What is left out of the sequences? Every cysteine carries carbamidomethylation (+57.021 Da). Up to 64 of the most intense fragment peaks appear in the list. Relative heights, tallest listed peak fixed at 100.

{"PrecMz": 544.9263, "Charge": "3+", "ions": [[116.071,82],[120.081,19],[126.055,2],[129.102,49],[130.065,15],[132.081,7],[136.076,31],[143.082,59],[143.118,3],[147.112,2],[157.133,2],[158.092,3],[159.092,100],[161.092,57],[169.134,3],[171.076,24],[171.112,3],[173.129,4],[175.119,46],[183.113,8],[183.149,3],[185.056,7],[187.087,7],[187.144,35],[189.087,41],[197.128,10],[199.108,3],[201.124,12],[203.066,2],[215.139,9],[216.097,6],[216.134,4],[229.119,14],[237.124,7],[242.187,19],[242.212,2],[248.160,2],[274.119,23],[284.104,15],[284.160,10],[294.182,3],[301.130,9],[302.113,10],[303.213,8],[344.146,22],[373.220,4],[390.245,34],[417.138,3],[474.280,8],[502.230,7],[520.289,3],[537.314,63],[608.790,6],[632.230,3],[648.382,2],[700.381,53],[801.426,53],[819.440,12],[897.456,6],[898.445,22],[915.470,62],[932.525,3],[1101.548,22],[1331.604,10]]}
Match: STLDDWNTYFSKR (confident, 99%)
Modifications: none | Monoisotopic mass: 1631.7580 Da | Matched intensity: 71% | Protein: Cytochrome b5 heme-binding domain-containing protein (BJF96_g7278, A0A2J8CLS5) | Residues: 95-107 | Taxon: Verticillium dahliae | Measured neutral mass: 1631.757 Da | Residues whose order the peaks leave open: S1-T2
Fragment matches: 175.119 (y(1)); 303.213 (y(2)); 390.245 (y(3)); 537.314 (y(4)); 700.381 (y(5)); 801.426 (y(6)); 915.470 (y(7)); 1101.548 (y(8)); 608.790 (y(9)²⁺); 1331.604 (y(10)); 189.087 (b(2)); 158.092 (y(1)-NH3); 373.220 (y(3)-NH3); 520.289 (y(4)-NH3); 897.456 (y(7)-H2O); 898.445 (y(7)-NH3); 171.076 (b(2)-H2O); 284.160 (b(3)-H2O); 161.092 (a(2)); 187.144 (internal TL-CO); 197.128 (internal TL-H2O); 201.124 (internal LD-CO); 215.139 (internal TL); 216.097 (internal NT); 216.134 (internal SK); 229.119 (internal LD); 274.119 (internal DW-CO); 301.130 (internal WN); 302.113 (internal DW); 344.146 (internal LDD); 417.138 (internal DDW); 120.081 (imm(F)); 136.076 (imm(Y)); 159.092 (imm(W))

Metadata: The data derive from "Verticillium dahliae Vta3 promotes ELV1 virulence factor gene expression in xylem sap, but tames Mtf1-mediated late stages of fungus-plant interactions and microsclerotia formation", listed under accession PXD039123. Sample: Verticillium dahliae JR2. The sample: strain: JR2; material: mycelium; medium: potato dextrose medium; time: 5 days growth; extract: GFP-Trap pull-down eluate. Digest: trypsin. Instrument used: Q Exactive HF. Fragment peaks have been charge-reduced to 1+ wherever their charge could be determined.